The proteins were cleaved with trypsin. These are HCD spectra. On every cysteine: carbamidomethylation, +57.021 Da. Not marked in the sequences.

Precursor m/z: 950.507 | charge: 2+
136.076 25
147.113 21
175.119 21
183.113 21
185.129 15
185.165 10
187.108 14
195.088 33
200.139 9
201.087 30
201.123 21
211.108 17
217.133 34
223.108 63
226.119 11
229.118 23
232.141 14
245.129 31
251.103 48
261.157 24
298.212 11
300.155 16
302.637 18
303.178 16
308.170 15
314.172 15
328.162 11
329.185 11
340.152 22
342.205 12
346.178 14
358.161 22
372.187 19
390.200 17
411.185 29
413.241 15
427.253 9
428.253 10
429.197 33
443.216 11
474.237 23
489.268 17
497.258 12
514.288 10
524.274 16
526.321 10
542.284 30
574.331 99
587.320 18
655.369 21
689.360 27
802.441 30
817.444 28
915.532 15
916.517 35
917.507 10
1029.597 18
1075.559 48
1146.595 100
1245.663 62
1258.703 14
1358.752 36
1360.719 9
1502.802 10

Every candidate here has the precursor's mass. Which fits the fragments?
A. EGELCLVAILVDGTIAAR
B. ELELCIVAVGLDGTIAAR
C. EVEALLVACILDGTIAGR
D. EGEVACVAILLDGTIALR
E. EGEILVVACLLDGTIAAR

(C)

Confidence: fairly confident
Assigned peaks: y1 at 175.119, y2 at 232.141, y3 at 303.178, y6 at 574.331, y7 at 689.360, y8 at 802.441, y9 at 915.532, y10 at 1075.559, y11 at 1146.595, y12 at 1245.663, y13 at 1358.752, b2 at 229.118, b3 at 358.161, b4 at 429.197, b5 at 542.284, b6 at 655.369, b2-H2O at 211.108, b3-H2O at 340.152, b4-H2O at 411.185, b5-H2O at 524.274, a2 at 201.123, a5 at 514.288, internal-AL at 185.129, internal-EA at 201.087, internal-ALL at 298.212, internal-VEA at 300.155, internal-EAL at 314.172, internal-ILD at 342.205, internal-VEAL at 413.241, internal-EALL at 427.253